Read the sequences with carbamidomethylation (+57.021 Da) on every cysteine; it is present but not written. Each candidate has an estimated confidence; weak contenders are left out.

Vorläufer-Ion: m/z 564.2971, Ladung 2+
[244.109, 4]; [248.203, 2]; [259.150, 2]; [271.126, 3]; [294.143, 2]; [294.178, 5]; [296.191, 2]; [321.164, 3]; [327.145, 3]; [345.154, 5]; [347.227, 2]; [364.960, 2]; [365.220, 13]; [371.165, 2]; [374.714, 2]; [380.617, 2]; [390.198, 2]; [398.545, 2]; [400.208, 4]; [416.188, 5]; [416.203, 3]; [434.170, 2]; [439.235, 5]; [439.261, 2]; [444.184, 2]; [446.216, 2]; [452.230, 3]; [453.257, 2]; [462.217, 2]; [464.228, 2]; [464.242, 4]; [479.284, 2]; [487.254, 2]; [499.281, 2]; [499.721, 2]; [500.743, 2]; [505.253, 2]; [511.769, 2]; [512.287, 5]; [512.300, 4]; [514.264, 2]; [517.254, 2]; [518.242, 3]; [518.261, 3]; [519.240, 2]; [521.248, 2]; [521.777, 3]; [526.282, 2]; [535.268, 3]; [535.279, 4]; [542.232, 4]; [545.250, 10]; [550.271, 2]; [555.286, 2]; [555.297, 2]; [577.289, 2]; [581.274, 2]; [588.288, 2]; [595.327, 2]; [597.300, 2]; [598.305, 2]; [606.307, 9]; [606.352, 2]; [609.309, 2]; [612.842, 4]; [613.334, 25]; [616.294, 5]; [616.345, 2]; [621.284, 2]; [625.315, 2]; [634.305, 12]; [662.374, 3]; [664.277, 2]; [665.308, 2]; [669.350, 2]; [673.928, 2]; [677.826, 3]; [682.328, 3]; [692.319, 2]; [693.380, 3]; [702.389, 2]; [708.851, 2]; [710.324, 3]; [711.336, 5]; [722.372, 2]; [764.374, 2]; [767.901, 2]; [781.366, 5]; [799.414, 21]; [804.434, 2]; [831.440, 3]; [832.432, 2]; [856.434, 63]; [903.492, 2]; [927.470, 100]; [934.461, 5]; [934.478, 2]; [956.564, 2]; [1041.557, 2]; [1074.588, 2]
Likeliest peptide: SLAGWTFAFK (confidence 0.99)
Modified residues: none; Elemental formula: C56H78N12O13; Calculated monoisotopic mass: 1126.5811 Da; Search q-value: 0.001; Measured neutral mass: 1126.580 Da; Stretches of unproven order: S1-L2, F9-K10
Marked peaks:
294.178: y2+ +FK
365.220: y3+ +A
512.287: y4+ +F
613.334: y5+ +T
799.414: y6+ +W
400.208: y6++
856.434: y7+ +G
927.470: y8+ +A
464.242: y8++
595.327: y5-H2O+
511.769: y9-H2O++
598.305: b6-H2O+
555.297: p-H2O++
244.109: int(GW)
327.145: int(GWT-H2O)
345.154: int(GWT)

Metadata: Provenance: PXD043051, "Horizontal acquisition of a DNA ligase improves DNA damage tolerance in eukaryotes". Origin (species): Adineta vaga. The sample: material: whole animal soluble protein extract. Proteins were proteolysed with trypsin. Instrument of acquisition: timsTOF Pro.